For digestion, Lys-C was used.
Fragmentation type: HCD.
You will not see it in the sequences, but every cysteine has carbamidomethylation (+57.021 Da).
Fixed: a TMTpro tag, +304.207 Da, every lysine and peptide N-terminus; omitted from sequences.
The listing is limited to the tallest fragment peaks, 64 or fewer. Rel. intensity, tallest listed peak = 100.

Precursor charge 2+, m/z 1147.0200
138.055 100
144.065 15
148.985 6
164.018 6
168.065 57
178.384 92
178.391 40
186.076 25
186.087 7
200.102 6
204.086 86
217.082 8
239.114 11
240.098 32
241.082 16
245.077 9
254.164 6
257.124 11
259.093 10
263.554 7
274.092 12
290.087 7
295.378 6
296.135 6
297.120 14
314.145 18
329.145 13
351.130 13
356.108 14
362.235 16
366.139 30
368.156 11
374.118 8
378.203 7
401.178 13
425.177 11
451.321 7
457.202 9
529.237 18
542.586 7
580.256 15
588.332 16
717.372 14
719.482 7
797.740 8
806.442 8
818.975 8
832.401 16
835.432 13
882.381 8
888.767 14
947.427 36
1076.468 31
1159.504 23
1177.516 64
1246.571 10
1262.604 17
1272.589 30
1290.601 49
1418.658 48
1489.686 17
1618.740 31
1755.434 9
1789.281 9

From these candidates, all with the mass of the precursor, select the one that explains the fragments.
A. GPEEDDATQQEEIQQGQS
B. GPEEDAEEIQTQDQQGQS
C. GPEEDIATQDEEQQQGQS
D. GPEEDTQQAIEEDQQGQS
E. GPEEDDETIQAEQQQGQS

Candidate E.

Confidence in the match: high, 99%
Peak annotations: 217.082 [y2-NH3], 314.145 [QQG internal], 329.145 [QAE internal], 356.108 [EED-H2O internal], 362.235 [b1], 374.118 [EED internal], 401.178 [y4-H2O], 457.202 [QAEQ internal], 529.237 [y5-H2O], 588.332 [b3], 717.372 [b4], 832.401 [b5], 947.427 [b6], 1076.468 [b7], 1159.504 [b8-H2O], 1177.516 [b8], 1262.604 [a9], 1272.589 [b9-H2O], 1290.601 [b9], 1418.658 [b10], 1489.686 [b11], 1618.740 [b12]